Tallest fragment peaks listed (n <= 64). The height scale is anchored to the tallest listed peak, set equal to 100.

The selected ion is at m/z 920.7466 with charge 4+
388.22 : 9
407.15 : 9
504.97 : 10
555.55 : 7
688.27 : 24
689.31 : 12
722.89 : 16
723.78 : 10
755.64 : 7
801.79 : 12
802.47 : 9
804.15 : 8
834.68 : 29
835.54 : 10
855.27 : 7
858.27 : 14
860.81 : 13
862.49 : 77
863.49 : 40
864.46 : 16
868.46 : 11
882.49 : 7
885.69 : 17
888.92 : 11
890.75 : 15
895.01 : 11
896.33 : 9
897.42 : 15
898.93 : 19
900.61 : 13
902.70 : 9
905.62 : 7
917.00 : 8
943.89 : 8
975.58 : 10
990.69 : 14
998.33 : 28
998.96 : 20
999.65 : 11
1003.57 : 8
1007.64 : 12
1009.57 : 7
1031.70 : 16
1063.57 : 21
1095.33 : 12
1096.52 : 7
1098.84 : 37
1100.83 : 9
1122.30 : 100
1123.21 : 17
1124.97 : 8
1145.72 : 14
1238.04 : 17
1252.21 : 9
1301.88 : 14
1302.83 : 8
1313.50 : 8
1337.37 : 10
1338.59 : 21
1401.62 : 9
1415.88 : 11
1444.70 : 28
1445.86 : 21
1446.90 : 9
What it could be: {"[Carbamidomethyl]-C[Carbamidomethyl]VASNVYGVAQSVVNLIVHGPPTVSVLPEGPVHVK": "30%", "anything else": "70%"}
Marked peaks:
388.22 : 9 b3
407.15 : 9 unknown
504.97 : 10 unknown
555.55 : 7 unknown
688.27 : 24 b6
689.31 : 12 b6 M+1
722.89 : 16 unknown
723.78 : 10 unknown
755.64 : 7 unknown
801.79 : 12 unknown
802.47 : 9 unknown
804.15 : 8 unknown
834.68 : 29 unknown
835.54 : 10 unknown
855.27 : 7 unknown
858.27 : 14 unknown
860.81 : 13 unknown
862.49 : 77 y8
863.49 : 40 y8 M+1
864.46 : 16 unknown
868.46 : 11 y25+++
882.49 : 7 unknown
885.69 : 17 unknown
888.92 : 11 unknown
890.75 : 15 unknown
895.01 : 11 unknown
896.33 : 9 unknown
897.42 : 15 unknown
898.93 : 19 unknown
900.61 : 13 unknown
902.70 : 9 unknown
905.62 : 7 unknown
917.00 : 8 unknown
943.89 : 8 unknown
975.58 : 10 y9
990.69 : 14 unknown
998.33 : 28 y29+++
998.96 : 20 unknown
999.65 : 11 unknown
1003.57 : 8 unknown
1007.64 : 12 b9
1009.57 : 7 unknown
1031.70 : 16 unknown
1063.57 : 21 unknown
1095.33 : 12 y21++
1096.52 : 7 unknown
1098.84 : 37 unknown
1100.83 : 9 unknown
1122.30 : 100 y33+++
1123.21 : 17 unknown
1124.97 : 8 unknown
1145.72 : 14 unknown
1238.04 : 17 y24++
1252.21 : 9 unknown
1301.88 : 14 y25++
1302.83 : 8 unknown
1313.50 : 8 unknown
1337.37 : 10 y26++
1338.59 : 21 unknown
1401.62 : 9 unknown
1415.88 : 11 unknown
1444.70 : 28 unknown
1445.86 : 21 unknown
1446.90 : 9 unknown

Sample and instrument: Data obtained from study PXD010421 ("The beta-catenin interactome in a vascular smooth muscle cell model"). The sample is from Rattus norvegicus. Sample conditions: strain: A10 (ATCC CRL-1476); material: aortic vascular smooth muscle cells; medium: high glucose DMEM with 10% fetal bovine serum; treatment: rabbit serum control pull-down; extract: immunoprecipitate eluate. Proteolysis was carried out with trypsin. Mass spectrometer LTQ Orbitrap Elite, fragmentation CID. Low-resolution MS/MS; allow 0.5 m/z on fragment masses.